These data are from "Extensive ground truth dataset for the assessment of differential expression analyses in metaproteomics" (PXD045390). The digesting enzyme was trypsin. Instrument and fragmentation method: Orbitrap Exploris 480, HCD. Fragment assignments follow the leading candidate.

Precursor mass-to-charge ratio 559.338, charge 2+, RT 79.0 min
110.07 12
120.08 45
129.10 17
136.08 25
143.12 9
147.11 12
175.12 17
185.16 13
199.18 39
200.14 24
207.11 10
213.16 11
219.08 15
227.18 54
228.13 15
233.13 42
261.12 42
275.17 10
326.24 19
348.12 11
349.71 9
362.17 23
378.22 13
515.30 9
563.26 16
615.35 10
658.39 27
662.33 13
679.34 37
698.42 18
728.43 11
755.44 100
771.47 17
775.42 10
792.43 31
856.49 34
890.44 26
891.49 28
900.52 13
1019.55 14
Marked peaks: 147.11: y1 | 679.34: y7 | 792.43: y8 | 227.18: b2 | 326.24: b3 | 900.52: b9 | 129.10: y1-H2O | 200.14: y2-H2O | 615.35: y7-CH4SO | 728.43: y8-CH4SO | 199.18: a2
Best hit: LLVLGTGVM(ox)AK
P(correct): 99%
Mods: oxidation on M9 | Formula: C50H92N12O14S | Calculated mass: 1116.6577 Da | Intensity explained: 30% | Cleavages seen: 5 of 10 | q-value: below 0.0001
Further peaks fit a co-eluting peptide: NLDLVMGAER/2 at m/z 559.29, with 175.12: y1 | 228.13: b2 | 563.26: y5 | 662.33: y6 | 775.42: y7 | 890.44: y8